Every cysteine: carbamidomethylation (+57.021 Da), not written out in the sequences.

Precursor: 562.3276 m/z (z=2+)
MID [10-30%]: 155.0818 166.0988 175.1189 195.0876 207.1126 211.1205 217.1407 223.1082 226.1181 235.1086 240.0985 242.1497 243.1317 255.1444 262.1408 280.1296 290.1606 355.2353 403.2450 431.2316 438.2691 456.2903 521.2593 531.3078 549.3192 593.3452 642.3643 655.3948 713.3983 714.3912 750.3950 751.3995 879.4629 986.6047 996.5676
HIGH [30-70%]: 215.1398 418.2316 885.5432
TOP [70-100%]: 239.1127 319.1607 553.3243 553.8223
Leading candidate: HTLQLLVGDK
Confidence: 99%
Mods: none
Elemental formula: C50H86N14O15
Calculated mass: 1122.6397 Da
Error: +0.8 ppm
Intensity explained: 60%
Backbone bonds with an ion: 6 of 9
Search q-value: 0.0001
Precursor neutral mass: 1122.641 Da
Annotation: 262.1408 -> y2, 319.1607 -> y3, 418.2316 -> y4, 531.3078 -> y5, 885.5432 -> y8, 986.6047 -> y9, 239.1127 -> b2, 593.3452 -> b5, 403.2450 -> b7^2, 211.1205 -> a2, 553.3243 -> p-H2O^2, 553.8223 -> p-NH3^2, 215.1398 -> internal TL, 242.1497 -> internal LQ, 355.2353 -> internal LQL

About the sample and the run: Species: Pseudomonas aeruginosa PAO1. Sample conditions: material: cells; medium: M9 minimal medium; time: 16 h (mid-log phase). The proteins had been digested by trypsin. Data were collected on Q Exactive.